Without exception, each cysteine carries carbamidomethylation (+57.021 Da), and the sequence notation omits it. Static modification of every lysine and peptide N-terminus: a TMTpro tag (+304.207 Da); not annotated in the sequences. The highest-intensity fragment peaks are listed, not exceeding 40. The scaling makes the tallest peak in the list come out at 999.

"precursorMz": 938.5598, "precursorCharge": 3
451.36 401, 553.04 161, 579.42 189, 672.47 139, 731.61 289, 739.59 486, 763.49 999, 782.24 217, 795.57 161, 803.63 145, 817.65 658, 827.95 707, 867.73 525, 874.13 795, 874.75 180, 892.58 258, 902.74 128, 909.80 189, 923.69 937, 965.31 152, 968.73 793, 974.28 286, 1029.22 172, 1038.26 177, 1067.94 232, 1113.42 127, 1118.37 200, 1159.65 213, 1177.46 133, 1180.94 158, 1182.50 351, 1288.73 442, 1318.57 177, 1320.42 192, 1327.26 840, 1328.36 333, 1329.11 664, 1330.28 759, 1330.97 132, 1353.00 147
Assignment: RPNKPLFTALVTQCQK - 0.99
Modified residues: only the fixed ones; Elemental formula: C108[13C]21H216N28[15N]6O32S; Calculated monoisotopic mass: 2812.6567 Da; Error: +0.3 ppm; Intensity explained: 53%; Neutral mass: 2812.658 Da
Interpreted peaks:
451.36,y1
579.42,y2
739.59,y3
867.73,y4
968.73,y5
1067.94,y6
1180.94,y7
1353.00,y9
1177.46,y15++
672.47,b3
553.04,b4++
731.61,b7++
782.24,b8++
817.65,b9++
874.13,b10++
923.69,b11++
974.28,b12++
1038.26,b13++
1118.37,b14++
1182.50,b15++
965.31,b12-H2O++
1029.22,b13-H2O++

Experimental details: organism=Homo sapiens. Recorded for this sample: strain: HEK293T; material: cell lysate, soluble fraction after heating; treatment: thermal gradient 42-62 °C (PISA). Proteins were proteolysed with trypsin. The measurements used Orbitrap Eclipse as the mass spectrometer and CID for fragmentation. Fragment m/z values are accurate only to about 0.5.